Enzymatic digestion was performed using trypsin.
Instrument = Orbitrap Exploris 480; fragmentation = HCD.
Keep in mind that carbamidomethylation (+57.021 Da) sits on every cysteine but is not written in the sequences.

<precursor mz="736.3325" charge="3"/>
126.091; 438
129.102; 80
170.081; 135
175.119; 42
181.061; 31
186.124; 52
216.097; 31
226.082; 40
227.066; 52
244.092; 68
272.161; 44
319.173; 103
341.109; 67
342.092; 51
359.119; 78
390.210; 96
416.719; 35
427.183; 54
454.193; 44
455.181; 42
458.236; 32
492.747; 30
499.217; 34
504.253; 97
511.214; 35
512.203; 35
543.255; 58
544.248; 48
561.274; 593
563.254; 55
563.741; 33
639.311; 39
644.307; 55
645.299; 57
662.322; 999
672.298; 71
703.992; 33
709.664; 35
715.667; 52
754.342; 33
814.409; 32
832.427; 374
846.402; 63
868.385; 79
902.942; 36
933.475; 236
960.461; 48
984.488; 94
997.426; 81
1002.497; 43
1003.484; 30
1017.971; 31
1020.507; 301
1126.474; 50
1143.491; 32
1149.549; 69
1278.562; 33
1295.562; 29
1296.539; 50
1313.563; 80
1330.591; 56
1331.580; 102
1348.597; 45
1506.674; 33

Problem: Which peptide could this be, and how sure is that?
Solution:
1. QDDLGKGGNEESTK[Malonyl]TGNAGSR | very strong

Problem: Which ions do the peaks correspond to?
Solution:
175.12 → y1
186.12 → int. GK
216.10 → a2
226.08 → b2-H2O
227.07 → b2-NH3
244.09 → b2
319.17 → y3
341.11 → b3-H2O
342.09 → b3-NH3
359.12 → b3
390.21 → y4
454.19 → b4-H2O
455.18 → b4-NH3
499.22 → b10-NH3++
504.25 → y5
511.21 → b5-H2O
512.20 → b5-NH3
544.25 → y6-NH3
561.27 → y6
563.74 → b11-NH3++
639.31 → b6-H2O
644.31 → y7-H2O
645.30 → y7-NH3
662.32 → y7
754.34 → b8-NH3
997.43 → b10-NH3
1126.47 → b11-NH3
1143.49 → b11
1313.56 → b13-H2O
1331.58 → b13

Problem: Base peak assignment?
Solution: Assignment for m/z 662.322: y7, i.e. the last 7 residues (TGNAGSR), charge 1+.

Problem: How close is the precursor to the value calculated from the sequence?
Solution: The error is +1.0 ppm relative to the theoretical m/z of 736.3317.

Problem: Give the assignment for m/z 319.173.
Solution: m/z 319.173 = y3; the last 3 residues (GSR), charge 1+.